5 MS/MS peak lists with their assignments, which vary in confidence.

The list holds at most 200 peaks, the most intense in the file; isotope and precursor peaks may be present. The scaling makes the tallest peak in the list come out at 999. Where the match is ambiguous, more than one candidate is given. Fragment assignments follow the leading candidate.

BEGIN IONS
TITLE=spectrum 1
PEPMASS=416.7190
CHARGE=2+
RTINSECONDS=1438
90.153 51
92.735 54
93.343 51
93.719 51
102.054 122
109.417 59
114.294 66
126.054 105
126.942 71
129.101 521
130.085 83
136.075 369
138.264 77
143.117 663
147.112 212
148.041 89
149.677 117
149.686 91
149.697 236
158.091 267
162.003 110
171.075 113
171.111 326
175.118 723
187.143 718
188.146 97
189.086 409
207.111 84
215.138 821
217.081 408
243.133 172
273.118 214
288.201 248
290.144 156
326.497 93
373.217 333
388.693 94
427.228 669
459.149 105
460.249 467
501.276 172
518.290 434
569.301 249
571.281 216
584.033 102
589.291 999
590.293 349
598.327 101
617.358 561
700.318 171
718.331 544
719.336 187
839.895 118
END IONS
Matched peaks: no assignments
Candidate: none found

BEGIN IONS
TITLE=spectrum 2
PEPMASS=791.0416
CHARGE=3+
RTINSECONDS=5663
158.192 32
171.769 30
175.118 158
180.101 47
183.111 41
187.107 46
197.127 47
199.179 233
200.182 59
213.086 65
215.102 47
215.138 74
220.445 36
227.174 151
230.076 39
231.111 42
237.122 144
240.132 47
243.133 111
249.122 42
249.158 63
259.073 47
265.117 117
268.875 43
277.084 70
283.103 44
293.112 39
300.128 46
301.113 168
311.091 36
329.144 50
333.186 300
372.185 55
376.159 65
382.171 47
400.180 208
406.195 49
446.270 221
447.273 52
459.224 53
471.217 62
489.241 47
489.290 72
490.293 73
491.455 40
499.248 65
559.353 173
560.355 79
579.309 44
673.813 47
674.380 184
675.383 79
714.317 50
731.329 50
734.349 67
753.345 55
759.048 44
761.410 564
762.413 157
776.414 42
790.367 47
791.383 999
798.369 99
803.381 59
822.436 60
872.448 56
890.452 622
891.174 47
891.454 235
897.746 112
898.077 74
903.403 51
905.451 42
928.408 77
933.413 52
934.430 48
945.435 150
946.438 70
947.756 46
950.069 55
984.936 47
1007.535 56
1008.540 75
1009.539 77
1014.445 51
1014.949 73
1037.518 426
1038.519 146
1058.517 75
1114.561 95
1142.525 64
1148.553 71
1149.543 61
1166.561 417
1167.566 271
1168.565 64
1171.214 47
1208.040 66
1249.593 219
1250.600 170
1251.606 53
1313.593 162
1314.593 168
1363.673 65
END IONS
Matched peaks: no assignments
Candidate: no confident match

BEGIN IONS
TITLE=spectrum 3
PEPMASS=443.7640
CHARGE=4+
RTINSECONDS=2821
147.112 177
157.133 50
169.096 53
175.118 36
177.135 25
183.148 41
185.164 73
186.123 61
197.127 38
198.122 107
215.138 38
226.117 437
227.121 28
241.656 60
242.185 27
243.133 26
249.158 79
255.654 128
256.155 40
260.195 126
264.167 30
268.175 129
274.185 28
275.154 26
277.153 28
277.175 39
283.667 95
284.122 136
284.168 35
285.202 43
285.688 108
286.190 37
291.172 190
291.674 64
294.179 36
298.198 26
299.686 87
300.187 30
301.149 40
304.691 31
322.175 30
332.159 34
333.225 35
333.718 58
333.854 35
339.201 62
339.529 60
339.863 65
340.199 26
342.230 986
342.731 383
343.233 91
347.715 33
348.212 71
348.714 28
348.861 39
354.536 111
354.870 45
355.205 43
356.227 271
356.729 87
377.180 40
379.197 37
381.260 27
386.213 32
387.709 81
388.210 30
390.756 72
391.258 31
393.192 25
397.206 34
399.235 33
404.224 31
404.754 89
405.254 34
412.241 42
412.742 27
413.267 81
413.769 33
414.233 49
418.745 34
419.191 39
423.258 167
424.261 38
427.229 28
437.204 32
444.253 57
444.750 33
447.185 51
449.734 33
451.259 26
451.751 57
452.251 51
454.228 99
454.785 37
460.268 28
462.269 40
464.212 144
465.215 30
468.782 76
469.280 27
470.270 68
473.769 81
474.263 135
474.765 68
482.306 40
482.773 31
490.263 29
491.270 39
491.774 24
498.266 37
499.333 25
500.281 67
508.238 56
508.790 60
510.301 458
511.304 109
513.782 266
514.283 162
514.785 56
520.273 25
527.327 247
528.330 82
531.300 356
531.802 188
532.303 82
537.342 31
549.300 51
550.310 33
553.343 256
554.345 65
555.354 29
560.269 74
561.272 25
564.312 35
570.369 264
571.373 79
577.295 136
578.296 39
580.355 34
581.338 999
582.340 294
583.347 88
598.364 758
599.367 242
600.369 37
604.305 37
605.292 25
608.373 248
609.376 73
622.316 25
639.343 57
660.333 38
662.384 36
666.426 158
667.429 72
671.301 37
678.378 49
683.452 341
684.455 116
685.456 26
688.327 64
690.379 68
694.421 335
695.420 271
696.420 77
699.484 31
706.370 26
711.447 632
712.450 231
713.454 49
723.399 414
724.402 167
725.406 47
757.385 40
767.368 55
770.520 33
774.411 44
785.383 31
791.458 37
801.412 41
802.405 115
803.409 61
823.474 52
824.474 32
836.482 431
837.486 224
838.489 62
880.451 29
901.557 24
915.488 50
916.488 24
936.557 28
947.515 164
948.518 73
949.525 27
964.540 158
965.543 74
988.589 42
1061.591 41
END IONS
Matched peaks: no assignments
Candidate: no peptide assigned

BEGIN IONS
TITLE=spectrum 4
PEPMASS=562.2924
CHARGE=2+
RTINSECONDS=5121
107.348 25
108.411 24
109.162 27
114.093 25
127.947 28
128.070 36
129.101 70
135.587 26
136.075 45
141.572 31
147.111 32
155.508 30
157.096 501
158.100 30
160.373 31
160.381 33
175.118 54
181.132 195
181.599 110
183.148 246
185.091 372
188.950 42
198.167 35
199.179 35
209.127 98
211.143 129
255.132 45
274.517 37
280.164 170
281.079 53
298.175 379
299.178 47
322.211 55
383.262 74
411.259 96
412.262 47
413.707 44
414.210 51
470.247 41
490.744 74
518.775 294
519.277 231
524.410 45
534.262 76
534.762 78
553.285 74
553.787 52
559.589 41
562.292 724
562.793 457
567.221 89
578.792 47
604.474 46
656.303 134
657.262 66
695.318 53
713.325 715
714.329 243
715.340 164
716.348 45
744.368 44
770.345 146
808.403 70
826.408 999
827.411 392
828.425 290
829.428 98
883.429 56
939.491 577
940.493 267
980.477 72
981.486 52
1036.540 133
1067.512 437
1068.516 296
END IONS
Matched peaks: no assignments
Candidate: no peptide assigned

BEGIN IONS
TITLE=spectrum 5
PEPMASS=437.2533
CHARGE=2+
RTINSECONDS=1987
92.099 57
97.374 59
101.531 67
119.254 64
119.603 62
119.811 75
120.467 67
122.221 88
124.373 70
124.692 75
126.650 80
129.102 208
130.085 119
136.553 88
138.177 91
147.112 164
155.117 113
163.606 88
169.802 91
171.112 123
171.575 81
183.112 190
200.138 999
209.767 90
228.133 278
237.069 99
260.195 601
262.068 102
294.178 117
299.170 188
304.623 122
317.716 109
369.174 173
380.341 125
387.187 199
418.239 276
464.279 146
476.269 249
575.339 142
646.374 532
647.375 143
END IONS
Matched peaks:
- y(1) +K, 147.112
- y(2) +I, 260.195
- y(4) +TD, 476.269
- y(5) +V, 575.339
- y(6) +A, 646.374
- b(2) +NL, 228.133
- b(3) +A, 299.170
- y(1)-18, 129.102
- y(1)-17, 130.085
- a(2), 200.138
- int(AV), 171.112
- int(AVTD), 387.187
- y(6) isotope, 647.375
Candidate: NLAVTDIK [moderate]

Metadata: Material from Mus musculus was analysed. Recorded for this sample: material: neutrophils; treatment: fMLP; bait GST-Rac1-G15A; extract: GST-Rac1-G15A pull-down, high-pH reversed-phase fractions. Proteins were cut into peptides with trypsin. The spectra come from Orbitrap Fusion Lumos, and fragmentation was by HCD.